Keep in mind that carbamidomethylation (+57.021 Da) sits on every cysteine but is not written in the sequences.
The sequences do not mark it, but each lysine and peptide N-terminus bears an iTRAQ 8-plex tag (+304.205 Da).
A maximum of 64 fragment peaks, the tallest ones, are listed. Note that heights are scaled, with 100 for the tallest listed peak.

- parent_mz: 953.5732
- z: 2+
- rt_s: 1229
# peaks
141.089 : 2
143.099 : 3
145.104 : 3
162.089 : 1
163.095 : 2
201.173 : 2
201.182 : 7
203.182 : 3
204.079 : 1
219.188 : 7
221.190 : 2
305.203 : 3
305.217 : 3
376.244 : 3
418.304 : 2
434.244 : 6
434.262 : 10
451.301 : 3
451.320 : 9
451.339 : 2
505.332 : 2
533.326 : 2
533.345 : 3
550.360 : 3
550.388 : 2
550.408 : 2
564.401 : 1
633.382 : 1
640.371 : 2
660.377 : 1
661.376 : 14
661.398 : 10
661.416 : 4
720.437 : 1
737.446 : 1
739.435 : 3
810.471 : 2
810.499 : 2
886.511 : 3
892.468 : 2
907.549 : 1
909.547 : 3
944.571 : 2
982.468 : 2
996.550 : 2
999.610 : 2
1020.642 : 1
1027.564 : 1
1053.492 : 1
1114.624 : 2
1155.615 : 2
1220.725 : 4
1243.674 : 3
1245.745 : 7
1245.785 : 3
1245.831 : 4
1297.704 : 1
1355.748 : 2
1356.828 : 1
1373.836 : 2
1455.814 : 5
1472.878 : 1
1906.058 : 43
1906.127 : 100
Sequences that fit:
1. EVQPQIDEIVK [0.99]
Modifications: only the fixed ones; Calculated mass: 1905.1033 Da; Explained intensity: 51%; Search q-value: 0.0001; Order taken from the database: P4-Q5
Annotation:
  1906.127 precursor
  661.376 b3
  434.262 b1
  451.320 y1
  1245.745 y8
  1455.814 b10
  1243.674 b8
  886.511 b5
  305.217 cleaved tag
  533.326 b2
  1114.624 b7
  505.332 a2
  550.388 y2
  944.571 precursor-H2O++
  1472.878 y10
  907.549 y5
  1020.642 y6
  633.382 a3

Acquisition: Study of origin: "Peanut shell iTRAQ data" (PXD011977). The sample originates from Arachis hypogaea. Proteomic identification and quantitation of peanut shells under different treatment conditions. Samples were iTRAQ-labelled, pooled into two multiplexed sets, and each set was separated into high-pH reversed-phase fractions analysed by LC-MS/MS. Experimental condition: run type: fraction series; material: shell; extract: high-pH reversed-phase peptide fraction; itraq channels: mixed treatment conditions. The sample was digested using trypsin. Which instrument? TripleTOF 5600.